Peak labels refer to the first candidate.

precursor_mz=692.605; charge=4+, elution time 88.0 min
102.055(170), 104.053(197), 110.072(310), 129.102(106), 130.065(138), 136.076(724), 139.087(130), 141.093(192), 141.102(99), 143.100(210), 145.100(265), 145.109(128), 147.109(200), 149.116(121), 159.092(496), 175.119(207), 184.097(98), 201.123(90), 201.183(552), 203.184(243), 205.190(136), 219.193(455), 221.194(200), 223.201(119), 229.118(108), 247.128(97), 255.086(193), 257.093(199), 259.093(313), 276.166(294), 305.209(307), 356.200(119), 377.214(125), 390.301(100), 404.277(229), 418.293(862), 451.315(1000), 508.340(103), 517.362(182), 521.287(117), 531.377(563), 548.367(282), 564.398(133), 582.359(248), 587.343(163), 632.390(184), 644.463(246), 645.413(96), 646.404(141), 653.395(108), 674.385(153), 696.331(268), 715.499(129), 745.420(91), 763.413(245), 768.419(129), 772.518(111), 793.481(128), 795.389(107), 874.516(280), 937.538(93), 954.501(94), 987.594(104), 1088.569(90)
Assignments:
104.053  imm. M
136.076  imm. Y
159.092  imm. W
305.209  cleaved tag
390.301  a1
418.293  b1
451.315  y1
531.377  b2
582.359  y2
644.463  b3
653.395  y3
715.499  b4
768.419  y4
772.518  b5
954.501  y5
Top candidate: [iTRAQ8plex]-LLLAGYDDFNC[Carbamidomethyl]NIWDAMK[iTRAQ8plex] (very high)
Formula: C111[13C]14H191N29[15N]2O35S2
Intensity explained: 38%
Bonds covered: 10 of 17
Source protein: Guanine nucleotide-binding protein G(I)/G(S)/G(T) subunit beta-2 (GNB2, P62879)
Order not fixed by the main ion series: Y6-I13

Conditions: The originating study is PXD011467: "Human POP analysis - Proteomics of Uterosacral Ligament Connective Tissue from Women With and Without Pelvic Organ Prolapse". The sample is from Homo sapiens. Recorded for this sample: material: uterosacral ligament connective tissue. enzyme=trypsin. Mass spectrometer used: Q Exactive.